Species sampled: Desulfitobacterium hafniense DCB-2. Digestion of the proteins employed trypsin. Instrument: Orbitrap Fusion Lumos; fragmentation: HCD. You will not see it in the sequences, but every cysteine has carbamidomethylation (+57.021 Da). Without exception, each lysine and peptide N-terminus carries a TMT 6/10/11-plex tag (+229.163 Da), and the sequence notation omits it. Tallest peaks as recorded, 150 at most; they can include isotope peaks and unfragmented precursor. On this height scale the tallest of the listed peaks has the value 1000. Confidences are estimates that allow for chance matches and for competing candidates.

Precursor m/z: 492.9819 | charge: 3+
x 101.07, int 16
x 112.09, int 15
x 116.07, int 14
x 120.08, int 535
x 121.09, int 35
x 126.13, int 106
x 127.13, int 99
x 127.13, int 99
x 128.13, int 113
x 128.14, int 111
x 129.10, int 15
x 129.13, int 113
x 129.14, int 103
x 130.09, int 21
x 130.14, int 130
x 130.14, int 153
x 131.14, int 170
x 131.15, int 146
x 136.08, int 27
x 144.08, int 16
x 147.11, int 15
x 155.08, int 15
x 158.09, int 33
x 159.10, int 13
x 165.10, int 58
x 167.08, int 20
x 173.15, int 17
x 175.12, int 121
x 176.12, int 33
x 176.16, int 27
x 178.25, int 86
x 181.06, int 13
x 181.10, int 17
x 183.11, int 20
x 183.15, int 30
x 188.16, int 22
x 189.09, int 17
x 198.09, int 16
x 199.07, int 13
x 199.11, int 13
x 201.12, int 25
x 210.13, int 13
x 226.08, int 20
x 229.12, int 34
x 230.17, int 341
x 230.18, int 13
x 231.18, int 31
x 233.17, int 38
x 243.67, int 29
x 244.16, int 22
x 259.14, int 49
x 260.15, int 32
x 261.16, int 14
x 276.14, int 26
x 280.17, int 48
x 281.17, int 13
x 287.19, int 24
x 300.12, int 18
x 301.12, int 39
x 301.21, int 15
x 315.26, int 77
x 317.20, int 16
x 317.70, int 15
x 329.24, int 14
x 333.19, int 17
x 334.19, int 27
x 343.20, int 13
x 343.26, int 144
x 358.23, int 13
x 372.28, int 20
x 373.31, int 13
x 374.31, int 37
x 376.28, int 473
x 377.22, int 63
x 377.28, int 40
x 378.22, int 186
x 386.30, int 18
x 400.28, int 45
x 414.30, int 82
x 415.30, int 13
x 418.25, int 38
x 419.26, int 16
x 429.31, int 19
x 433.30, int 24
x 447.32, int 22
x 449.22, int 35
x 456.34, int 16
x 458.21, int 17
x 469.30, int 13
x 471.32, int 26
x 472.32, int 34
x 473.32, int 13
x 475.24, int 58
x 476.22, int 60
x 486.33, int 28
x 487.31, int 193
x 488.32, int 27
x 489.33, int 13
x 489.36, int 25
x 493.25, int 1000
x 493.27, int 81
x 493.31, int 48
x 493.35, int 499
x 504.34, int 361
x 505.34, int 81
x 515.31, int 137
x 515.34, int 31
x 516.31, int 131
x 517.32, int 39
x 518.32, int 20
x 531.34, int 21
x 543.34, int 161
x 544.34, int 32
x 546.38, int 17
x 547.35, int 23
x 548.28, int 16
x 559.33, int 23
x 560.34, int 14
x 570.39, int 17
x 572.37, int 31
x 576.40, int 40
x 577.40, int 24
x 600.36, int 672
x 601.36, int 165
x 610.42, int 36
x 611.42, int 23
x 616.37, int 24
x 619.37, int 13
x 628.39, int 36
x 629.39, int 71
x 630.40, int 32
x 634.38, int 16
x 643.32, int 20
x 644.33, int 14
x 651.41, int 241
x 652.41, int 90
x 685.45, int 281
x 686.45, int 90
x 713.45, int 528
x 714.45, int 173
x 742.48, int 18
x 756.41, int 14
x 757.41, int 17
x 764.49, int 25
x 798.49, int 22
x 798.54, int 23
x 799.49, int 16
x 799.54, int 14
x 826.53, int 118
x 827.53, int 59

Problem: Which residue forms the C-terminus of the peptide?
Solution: Lysine (K).

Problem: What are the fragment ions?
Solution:
y1 376.28
y2 504.34
y3 651.41
y4 764.49
b1 343.26
b2 414.30
b3 543.34
b4 600.36
b5 713.45
b6 826.53
y2-H2O 486.33
y2-NH3 487.31
y2-NH3 2+ 244.16
y3-NH3 634.38
y3-NH3 2+ 317.70
y8-NH3 2+ 559.33
a1 315.26
a2 386.30
a3 515.34
a4 572.37
a5 685.45
a6 798.54
int LF-CO 233.17
int LF 261.16
int FQ 276.14
imm Q 101.07
imm F 120.08
intact tag 230.17
reporter ion 126.13
reporter ion 127.13
reporter ion 127.13
reporter ion 128.13
reporter ion 128.14
reporter ion 129.13
reporter ion 129.14
reporter ion 130.14
reporter ion 130.14
reporter ion 131.14
reporter ion 131.15
imm F isotope 121.09
intact tag isotope 231.18
y1 isotope 377.28
b2 isotope 415.30
y2-NH3 isotope 488.32
y2 isotope 505.34
b3 isotope 544.34
b4 isotope 601.36
y3 isotope 652.41
a5 isotope 686.45
b5 isotope 714.45
a6 isotope 799.54
b6 isotope 827.53

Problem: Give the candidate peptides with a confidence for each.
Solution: {"IAEGLLFQK": 0.99}

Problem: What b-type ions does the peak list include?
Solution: b1, b2, b3, b4, b5 and b6.

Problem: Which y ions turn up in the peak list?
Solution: y1, y2, y3 and y4.

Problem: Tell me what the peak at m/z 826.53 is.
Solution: The peak at m/z 826.53 is assigned to b6, which represents the first 6 residues (IAEGLL), charge 1+.